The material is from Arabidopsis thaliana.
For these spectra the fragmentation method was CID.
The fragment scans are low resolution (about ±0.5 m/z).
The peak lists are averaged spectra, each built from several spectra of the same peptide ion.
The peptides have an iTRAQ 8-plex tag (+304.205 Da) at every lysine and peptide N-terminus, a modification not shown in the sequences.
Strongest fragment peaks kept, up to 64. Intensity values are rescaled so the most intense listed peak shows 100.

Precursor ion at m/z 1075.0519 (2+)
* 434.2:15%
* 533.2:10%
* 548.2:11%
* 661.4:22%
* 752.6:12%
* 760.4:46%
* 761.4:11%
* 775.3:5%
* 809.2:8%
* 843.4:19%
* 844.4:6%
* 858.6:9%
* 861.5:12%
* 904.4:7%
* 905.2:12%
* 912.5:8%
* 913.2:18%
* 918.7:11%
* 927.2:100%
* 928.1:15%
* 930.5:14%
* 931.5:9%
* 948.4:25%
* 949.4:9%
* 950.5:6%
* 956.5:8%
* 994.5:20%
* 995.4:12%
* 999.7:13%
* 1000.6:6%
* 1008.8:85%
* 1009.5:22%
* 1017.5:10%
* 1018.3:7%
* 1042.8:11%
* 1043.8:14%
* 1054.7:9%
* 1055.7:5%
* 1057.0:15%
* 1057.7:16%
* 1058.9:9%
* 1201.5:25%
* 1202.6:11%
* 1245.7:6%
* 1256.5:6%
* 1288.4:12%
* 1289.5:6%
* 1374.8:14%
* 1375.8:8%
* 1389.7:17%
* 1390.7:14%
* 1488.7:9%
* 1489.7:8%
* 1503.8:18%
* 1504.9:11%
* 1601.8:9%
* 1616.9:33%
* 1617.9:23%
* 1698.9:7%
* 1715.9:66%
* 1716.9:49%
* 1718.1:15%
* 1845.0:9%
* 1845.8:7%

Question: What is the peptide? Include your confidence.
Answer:
#1 NELVTSPSLEEIVHYD	very high

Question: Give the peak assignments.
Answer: 434.2 (y3), 533.2 (y4), 548.2 (b2), 661.4 (b3), 760.4 (b4), 761.4 (b4 iso1), 775.3 (y6), 861.5 (b5), 904.4 (y7), 927.2 (b14²⁺), 930.5 (b6-H2O), 948.4 (b6), 949.4 (b6 iso1), 1008.8 (b15²⁺), 1017.5 (y8), 1018.3 (y8 iso1), 1201.5 (y10), 1202.6 (y10 iso1), 1245.7 (b9), 1374.8 (b10), 1375.8 (b10 iso1), 1389.7 (y12), 1390.7 (y12 iso1), 1488.7 (y13), 1489.7 (y13 iso1), 1503.8 (b11), 1504.9 (b11 iso1), 1601.8 (y14), 1616.9 (b12), 1617.9 (b12 iso1), 1698.9 (b13-NH3), 1715.9 (b13), 1716.9 (b13 iso1)

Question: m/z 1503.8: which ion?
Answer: At m/z 1503.8 the ion is b11, which denotes the first 11 residues (NELVTSPSLEE), charge 1+.